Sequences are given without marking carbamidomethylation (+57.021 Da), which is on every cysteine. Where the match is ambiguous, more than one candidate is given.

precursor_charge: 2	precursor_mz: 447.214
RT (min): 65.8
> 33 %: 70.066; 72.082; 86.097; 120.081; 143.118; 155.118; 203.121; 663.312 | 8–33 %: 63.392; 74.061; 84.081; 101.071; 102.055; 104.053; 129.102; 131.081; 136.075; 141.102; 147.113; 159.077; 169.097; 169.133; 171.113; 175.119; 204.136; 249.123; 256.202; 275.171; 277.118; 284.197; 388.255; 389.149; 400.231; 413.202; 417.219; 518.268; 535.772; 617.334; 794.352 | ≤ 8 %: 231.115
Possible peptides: {"VMCDLAGK": "secure"}
PTMs: only the fixed ones
Elemental formula: C36H64N10O12S2
Monoisotopic mass: 892.4147 Da
Intensity explained: 42%
Bond coverage: 6 of 7
Measured neutral mass: 892.413 Da
Annotation: 72.082 is V immonium | 84.081 is K-NH3 immonium | 86.097 is L/I immonium | 104.053 is M immonium | 129.102 is y1-H2O | 147.113 is y1 | 203.121 is a2 | 204.136 is y2 | 231.115 is b2 | 275.171 is y3 | 388.255 is y4 | 389.149 is int. CDL | 663.312 is y6 | 794.352 is y7

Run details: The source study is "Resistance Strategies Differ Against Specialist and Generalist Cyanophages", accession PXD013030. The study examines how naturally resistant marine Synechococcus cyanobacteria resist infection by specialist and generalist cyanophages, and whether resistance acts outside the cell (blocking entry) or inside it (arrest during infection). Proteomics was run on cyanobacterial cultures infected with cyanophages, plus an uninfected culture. Experimental condition: organism: Synechococcus; treatment: cyanophage infection. The protease used was trypsin. The fragmentation method was HCD, and the measurements were made on Q Exactive.